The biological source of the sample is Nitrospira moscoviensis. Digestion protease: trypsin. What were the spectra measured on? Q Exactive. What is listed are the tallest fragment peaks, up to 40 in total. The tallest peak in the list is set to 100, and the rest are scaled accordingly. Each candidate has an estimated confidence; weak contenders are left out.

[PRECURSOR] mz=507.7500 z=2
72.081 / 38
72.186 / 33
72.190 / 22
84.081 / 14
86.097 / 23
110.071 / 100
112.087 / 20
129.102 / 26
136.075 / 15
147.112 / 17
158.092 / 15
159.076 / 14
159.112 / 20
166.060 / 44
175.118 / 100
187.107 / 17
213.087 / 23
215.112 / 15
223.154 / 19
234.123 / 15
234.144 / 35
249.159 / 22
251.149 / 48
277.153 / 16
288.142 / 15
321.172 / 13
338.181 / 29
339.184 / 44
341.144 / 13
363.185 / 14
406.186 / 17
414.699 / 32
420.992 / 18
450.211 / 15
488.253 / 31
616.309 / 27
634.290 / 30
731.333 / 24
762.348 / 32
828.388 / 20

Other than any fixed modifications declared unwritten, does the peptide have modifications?
No reportable modification.

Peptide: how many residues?
It has 10 residues.

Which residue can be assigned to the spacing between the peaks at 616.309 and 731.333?
The gap equals 115.024 and corresponds to aspartate (D), which has a residue mass of 115.027.

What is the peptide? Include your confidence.
VSPDQAQGGR - confident, 99%

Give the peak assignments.
y1 at 175.118, V immonium at 72.081, y8^2+ at 414.699, y5 at 488.253, y6 at 616.309, y7 at 731.333, a2 at 159.112, R-17 immonium at 112.087, y8 at 828.388, b2 at 187.107, y8-17^2+ at 406.186, y2-17 at 215.112, y1-17 at 158.092, int. PDQ at 341.144

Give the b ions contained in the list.
b2.

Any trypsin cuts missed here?
No missed sites.

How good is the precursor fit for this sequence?
The error is -3.5 ppm, given a calculated m/z of 507.7518.

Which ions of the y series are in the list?
y1, y5, y6, y7 and y8.